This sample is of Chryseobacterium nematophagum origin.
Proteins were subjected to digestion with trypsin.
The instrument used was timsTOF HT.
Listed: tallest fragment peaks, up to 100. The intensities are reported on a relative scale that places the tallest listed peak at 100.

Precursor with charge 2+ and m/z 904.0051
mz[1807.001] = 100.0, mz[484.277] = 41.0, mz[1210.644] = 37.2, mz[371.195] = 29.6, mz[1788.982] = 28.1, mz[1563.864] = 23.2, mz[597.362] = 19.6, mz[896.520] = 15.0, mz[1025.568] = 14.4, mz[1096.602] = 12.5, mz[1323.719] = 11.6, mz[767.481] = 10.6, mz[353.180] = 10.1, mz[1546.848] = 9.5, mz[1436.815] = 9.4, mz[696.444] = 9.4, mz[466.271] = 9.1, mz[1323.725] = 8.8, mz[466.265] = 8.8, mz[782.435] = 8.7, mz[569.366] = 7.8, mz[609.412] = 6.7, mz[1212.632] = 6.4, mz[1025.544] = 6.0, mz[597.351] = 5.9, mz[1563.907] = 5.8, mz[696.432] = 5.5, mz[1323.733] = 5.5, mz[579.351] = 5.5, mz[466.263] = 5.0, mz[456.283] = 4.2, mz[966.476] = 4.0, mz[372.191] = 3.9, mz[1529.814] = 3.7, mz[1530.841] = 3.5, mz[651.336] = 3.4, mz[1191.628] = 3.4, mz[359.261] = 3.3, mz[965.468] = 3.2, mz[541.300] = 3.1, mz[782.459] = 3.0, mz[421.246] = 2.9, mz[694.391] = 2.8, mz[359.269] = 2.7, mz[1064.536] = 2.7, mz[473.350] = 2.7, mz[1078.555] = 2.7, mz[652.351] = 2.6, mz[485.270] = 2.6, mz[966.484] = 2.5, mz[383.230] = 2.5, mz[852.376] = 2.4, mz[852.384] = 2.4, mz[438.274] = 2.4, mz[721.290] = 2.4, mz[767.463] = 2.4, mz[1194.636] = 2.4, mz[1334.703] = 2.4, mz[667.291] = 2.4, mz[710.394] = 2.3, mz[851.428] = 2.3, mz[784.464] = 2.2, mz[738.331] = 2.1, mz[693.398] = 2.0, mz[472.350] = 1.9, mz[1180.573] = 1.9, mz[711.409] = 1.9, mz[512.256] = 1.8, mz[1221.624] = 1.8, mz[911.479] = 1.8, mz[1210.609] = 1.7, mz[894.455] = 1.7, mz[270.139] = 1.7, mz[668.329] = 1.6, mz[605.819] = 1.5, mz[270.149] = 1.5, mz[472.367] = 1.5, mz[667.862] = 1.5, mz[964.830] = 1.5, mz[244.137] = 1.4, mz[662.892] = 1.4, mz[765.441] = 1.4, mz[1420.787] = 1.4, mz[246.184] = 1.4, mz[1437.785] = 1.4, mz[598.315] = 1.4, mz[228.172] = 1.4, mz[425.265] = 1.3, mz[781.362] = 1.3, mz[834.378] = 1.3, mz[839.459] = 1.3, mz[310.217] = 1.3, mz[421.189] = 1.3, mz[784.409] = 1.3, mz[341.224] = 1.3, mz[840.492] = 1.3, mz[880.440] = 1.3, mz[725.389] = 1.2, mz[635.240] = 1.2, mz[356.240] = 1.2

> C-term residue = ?
K = lysine.

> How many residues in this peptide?
Its length is 16 residues.

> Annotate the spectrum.
246.184 is y2 +VK | 359.269 is y3 +I | 472.350 is y4 +L | 609.412 is y5 +H | 696.444 is y6 +S | 767.481 is y7 +A | 896.520 is y8 +E | 1025.568 is y9 +E | 1096.602 is y10 +A | 1210.644 is y11 +N | 605.819 is y11^2 | 1323.725 is y12 +I | 1436.815 is y13 +L | 371.195 is b3 +ELQ | 484.277 is b4 +L | 597.362 is b5 +I | 711.409 is b6 +N | 782.435 is b7 +A | 911.479 is b8 +E | 668.329 is b12^2 | 228.172 is y2-H2O | 710.394 is y13-NH3^2 | 1546.848 is y14-H2O | 353.180 is b3-H2O | 466.265 is b4-H2O | 579.351 is b5-H2O | 693.398 is b6-H2O | 694.391 is b6-NH3 | 894.455 is b8-NH3 | 1180.573 is b11-H2O | 456.283 is a4 | 569.366 is a5 | 1807.001 is precursor

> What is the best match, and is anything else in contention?
ELQLINAEEASHLIVK, high

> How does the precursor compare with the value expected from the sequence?
The expected m/z is 904.0016, making the error +3.8 ppm.

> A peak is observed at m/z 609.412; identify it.
The peak at m/z 609.412 comes from y5, that is, the last 5 residues (HLIVK), charge 1+.

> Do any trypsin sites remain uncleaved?
None.

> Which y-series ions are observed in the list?
y2, y3, y4, y5, y6, y7, y8, y9, y10, y11, y12 and y13.